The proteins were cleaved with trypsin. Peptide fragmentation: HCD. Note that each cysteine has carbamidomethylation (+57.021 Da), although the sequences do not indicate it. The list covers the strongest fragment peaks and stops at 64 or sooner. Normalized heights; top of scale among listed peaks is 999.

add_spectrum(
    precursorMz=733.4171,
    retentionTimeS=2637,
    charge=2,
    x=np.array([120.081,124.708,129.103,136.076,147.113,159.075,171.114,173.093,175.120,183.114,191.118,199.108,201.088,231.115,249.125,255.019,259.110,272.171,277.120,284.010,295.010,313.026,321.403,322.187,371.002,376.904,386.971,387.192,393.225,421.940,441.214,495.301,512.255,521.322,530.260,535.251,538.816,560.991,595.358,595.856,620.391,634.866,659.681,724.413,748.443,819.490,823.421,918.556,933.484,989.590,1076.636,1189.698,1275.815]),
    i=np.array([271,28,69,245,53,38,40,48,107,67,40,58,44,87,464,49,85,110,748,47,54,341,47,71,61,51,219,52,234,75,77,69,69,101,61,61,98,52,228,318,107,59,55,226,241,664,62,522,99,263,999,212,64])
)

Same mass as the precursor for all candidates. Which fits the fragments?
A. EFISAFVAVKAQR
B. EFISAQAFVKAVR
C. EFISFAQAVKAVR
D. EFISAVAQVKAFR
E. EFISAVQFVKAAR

Pick D, EFISAVAQVKAFR.

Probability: 0.99
Peak identities:
| m/z | ion |
|---|---|
| 120.08 | imm. F |
| 159.08 | int SA |
| 171.11 | int AV |
| 175.12 | y1 |
| 249.13 | a2 |
| 259.11 | b2-H2O |
| 277.12 | b2 |
| 322.19 | y2 |
| 393.23 | y3 |
| 495.30 | y9++ |
| 521.32 | y4 |
| 530.26 | b5-H2O |
| 538.82 | y10++ |
| 595.36 | y11++ |
| 595.86 | y11++ iso1 |
| 620.39 | y5 |
| 724.41 | precursor-H2O++ |
| 748.44 | y6 |
| 819.49 | y7 |
| 918.56 | y8 |
| 989.59 | y9 |
| 1076.64 | y10 |
| 1189.70 | y11 |